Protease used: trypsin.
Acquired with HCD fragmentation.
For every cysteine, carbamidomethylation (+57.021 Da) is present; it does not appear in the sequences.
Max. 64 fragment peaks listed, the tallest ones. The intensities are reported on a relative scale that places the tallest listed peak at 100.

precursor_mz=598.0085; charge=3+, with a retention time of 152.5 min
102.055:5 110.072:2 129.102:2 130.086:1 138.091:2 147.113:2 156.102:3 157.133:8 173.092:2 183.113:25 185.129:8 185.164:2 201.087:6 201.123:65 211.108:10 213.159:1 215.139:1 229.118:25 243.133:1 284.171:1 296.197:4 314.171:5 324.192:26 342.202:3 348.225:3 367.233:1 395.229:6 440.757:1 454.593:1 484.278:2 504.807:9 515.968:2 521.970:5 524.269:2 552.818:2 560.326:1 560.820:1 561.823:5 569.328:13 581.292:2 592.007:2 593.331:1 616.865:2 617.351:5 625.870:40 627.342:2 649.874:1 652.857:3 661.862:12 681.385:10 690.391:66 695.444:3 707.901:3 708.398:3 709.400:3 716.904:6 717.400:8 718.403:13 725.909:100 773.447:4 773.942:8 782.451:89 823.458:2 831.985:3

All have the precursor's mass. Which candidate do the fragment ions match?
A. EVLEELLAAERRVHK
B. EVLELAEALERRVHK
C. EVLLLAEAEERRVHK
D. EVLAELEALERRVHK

Answer: D
Matched ions (b and y): 11 for A, 13 for B, 11 for C and 15 for D.

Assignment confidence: high, 99%
Fragment ions:
m/z 147.113: y(1)
m/z 284.171: y(2)
m/z 695.444: y(5)
m/z 348.225: y(5)(2+)
m/z 504.807: y(8)(2+)
m/z 569.328: y(9)(2+)
m/z 625.870: y(10)(2+)
m/z 690.391: y(11)(2+)
m/z 725.909: y(12)(2+)
m/z 484.278: y(12)(3+)
m/z 782.451: y(13)(2+)
m/z 521.970: y(13)(3+)
m/z 831.985: y(14)(2+)
m/z 229.118: b(2)
m/z 342.202: b(3)
m/z 627.342: b(11)(2+)
m/z 823.458: b(14)(2+)
m/z 129.102: y(1)-H2O
m/z 130.086: y(1)-NH3
m/z 560.326: y(9)-H2O(2+)
m/z 560.820: y(9)-NH3(2+)
m/z 616.865: y(10)-H2O(2+)
m/z 617.351: y(10)-NH3(2+)
m/z 681.385: y(11)-H2O(2+)
m/z 716.904: y(12)-H2O(2+)
m/z 717.400: y(12)-NH3(2+)
m/z 773.447: y(13)-H2O(2+)
m/z 773.942: y(13)-NH3(2+)
m/z 211.108: b(2)-H2O
m/z 324.192: b(3)-H2O
m/z 395.229: b(4)-H2O
m/z 524.269: b(5)-H2O
m/z 102.055: a(1)
m/z 201.123: a(2)
m/z 592.007: precursor-H2O(3+)
m/z 157.133: internal-LA-CO
m/z 173.092: internal-AE-CO
m/z 185.129: internal-LA
m/z 185.164: internal-VL-CO
m/z 201.087: internal-AE
m/z 213.159: internal-VL
m/z 215.139: internal-EL-CO
m/z 243.133: internal-EL
m/z 314.171: internal-LAE
m/z 110.072: imm H